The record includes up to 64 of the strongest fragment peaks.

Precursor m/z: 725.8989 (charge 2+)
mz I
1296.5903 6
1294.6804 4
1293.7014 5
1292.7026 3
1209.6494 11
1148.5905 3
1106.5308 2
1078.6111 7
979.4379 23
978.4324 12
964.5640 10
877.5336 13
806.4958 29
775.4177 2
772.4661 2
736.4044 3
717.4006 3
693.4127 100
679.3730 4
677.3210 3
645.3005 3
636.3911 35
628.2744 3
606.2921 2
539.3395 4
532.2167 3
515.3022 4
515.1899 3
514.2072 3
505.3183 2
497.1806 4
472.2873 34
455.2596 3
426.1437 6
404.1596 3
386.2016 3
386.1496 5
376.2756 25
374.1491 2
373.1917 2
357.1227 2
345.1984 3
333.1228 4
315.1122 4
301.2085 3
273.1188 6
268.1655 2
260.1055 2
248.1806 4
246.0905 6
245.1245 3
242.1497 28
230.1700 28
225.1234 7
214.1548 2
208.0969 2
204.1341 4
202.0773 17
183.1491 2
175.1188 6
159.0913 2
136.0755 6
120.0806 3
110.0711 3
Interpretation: IQMNSAIGPYK(tmt) (confident, 99%)
Molecular formula: C62[13C]4H108N15[15N]O18S
Precursor mass error: -1.4 ppm
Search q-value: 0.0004
Matched peaks: [(376.2756, "y1 +K(tmt)"), (539.3395, "y2 +Y"), (636.3911, "y3 +P"), (693.4127, "y4 +G"), (806.4958, "y5 +I"), (877.5336, "y6 +A"), (964.5640, "y7 +S"), (1078.6111, "y8 +N"), (1209.6494, "y9 +M"), (242.1497, "b2 +IQ"), (373.1917, "b3 +M"), (645.3005, "b6 +NSA"), (225.1234, "b2-17"), (628.2744, "b6-17"), (214.1548, "a2"), (345.1984, "a3"), (246.0905, "internal MN"), (260.1055, "internal QM"), (268.1655, "internal IGP"), (273.1188, "internal NSA"), (315.1122, "internal MNS-18"), (333.1228, "internal MNS"), (374.1491, "internal QMN"), (386.2016, "internal NSAI"), (404.1596, "internal MNSA"), (136.0755, "Imm-Y"), (230.1700, "cleaved tag")]

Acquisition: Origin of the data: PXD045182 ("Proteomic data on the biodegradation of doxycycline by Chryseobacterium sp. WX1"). Sample from Chryseobacterium sp. P567. Sample details: strain: WX1; material: cells; time: 24 h; medium: doxycycline degradation medium. Protease: trypsin. Fragmentation by HCD; spectra measured on Orbitrap Exploris 480.